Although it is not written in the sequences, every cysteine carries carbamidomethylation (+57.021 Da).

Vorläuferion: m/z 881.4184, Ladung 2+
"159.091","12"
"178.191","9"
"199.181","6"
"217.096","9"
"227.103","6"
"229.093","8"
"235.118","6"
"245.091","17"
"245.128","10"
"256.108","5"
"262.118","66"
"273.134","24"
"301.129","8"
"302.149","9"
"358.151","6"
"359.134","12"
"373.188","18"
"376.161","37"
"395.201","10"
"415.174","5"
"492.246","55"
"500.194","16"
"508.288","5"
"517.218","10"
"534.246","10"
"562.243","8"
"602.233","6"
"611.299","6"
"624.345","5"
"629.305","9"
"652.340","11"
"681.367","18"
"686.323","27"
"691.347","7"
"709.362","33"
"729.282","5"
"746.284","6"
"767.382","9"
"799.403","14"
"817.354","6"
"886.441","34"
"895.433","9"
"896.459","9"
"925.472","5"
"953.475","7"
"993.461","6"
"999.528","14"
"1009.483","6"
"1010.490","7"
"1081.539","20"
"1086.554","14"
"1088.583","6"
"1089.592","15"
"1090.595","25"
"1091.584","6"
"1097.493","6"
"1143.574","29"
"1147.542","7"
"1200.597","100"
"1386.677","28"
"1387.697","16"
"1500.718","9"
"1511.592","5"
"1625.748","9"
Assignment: FNNWGGSLSLGHPFGAT
Match probability: 99%
Formula: C81H112N22O23; Backbone bonds with an ion: 11 of 16; Precursor neutral mass: 1760.822 Da; Peptide ends: one end was not made by the enzyme
Peaks accounted for: y13 = 1200.597, b2 = 262.118, y5 = 492.246, b3 = 376.161, y9 = 886.441, y12 = 1143.574, y14 = 1386.677, y7 = 686.323, internal NW-CO = 273.134, internal PFGA = 373.188, b2-NH3 = 245.091, y10 = 999.528, y11 = 1086.554, y8 = 799.403, immonium W = 159.091, b3-NH3 = 359.134, internal SLGH = 395.201, a4 = 534.246, internal PF = 245.128, internal PFG = 302.149, b16-NH3 = 1625.748, y15 = 1500.718, y6 = 629.305, internal NN = 229.093, internal NW = 301.129, b4 = 562.243, y6-H2O = 611.299, b7-NH3 = 746.284, b3-H2O = 358.151, b5-NH3 = 602.233, internal HP = 235.118, internal NNW = 415.174

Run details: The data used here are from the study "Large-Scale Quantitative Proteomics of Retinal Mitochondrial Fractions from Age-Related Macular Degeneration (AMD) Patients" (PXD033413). The sample comes from Homo sapiens. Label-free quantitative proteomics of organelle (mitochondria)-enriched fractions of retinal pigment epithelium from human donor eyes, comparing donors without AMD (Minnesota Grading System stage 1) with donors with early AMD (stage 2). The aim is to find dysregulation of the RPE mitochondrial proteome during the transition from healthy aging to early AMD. The sample: material: retinal pigment epithelium, organelle-enriched fraction; clinical group: early AMD (Minnesota Grading System stage 2). Proteins were cut into peptides with trypsin. The experiment used Orbitrap Fusion Lumos as its mass spectrometer.